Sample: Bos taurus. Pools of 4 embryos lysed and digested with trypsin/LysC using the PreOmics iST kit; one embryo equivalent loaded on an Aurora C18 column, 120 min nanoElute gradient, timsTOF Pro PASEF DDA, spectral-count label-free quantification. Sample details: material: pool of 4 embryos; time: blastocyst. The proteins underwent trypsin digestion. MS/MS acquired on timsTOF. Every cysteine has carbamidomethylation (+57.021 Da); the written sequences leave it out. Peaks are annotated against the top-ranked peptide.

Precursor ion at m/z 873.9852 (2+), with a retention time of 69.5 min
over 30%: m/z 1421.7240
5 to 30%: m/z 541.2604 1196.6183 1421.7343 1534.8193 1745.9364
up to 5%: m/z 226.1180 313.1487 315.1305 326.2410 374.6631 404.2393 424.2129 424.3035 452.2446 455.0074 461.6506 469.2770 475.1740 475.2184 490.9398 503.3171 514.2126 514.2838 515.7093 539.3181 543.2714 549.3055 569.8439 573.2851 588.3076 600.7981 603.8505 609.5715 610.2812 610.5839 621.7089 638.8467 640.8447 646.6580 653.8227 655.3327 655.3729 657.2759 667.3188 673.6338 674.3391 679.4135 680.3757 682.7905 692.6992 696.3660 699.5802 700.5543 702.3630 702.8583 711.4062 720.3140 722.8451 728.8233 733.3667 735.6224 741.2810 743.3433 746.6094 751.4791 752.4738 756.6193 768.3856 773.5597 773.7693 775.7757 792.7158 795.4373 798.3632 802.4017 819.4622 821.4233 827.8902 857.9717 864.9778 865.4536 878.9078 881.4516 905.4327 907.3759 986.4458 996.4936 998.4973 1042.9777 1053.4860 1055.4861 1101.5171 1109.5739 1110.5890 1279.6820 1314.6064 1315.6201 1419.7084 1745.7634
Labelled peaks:
y5: 503.3171
y9: 996.4936
y10 +L: 1109.5739
y11 +S: 1196.6183
y13 +PQ: 1421.7240
y14 +L: 1534.8193
b3 +VIL: 326.2410
b7: 751.4791
y12-H2O++: 653.8227
y13-H2O++: 702.3630
y13-NH3++: 702.8583
parent-H2O++: 864.9778
int. PQ: 226.1180
int. PQS: 313.1487
int. PQSLD: 541.2604
Top candidate: VILPQSLDSYQVSVAK
Probability: 90%
Not ruled out: n/a
Mods: none; Theoretical neutral mass: 1745.9564 Da; Mass error: -0.3 ppm; Intensity explained: 49%; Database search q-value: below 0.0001; Observed mass: 1745.956 Da